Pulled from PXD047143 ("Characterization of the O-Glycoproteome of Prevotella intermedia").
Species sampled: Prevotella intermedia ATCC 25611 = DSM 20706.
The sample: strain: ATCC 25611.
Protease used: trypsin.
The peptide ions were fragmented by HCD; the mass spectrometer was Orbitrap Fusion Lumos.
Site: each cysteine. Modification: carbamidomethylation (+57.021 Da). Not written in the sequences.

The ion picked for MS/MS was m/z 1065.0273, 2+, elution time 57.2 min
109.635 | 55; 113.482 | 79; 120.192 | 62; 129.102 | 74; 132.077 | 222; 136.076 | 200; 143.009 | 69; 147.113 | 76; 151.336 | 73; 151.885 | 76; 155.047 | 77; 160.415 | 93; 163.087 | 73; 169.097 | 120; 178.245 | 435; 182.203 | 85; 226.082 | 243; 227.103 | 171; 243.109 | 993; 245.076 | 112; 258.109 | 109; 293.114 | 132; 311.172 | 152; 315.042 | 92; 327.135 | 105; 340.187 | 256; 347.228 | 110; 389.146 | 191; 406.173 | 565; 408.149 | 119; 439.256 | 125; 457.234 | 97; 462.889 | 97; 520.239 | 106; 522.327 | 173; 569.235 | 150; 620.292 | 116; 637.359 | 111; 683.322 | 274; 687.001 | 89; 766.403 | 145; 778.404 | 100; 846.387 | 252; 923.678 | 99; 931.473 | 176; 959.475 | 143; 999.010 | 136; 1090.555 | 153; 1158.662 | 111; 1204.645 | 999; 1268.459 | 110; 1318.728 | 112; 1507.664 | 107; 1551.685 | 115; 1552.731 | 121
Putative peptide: NQYYENIPEIVEDYLVK, 0.99
Mods: none
Chemical formula: C98H145N21O32
Monoisotopic mass: 2128.0365 Da
Precursor error: +1.7 ppm
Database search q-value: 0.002
Observed mass: 2128.040 Da
Termini: one end was not made by the enzyme
Fragment assignments:
1204.645 y10
243.109 b2
406.173 b3
683.322 internal-PEIVED
340.187 internal-IPE
226.082 b2-NH3
136.076 immonium Y
389.146 b3-NH3
522.327 y4
227.103 internal-PE
1090.555 y9-NH3
569.235 b4
766.403 y6
999.010 y16-H2O 2+
293.114 internal-YE
439.256 internal-PEIV
245.076 internal-ED
637.359 y5
520.239 internal-YENI
327.135 internal-YY
147.113 y1
129.102 y1-H2O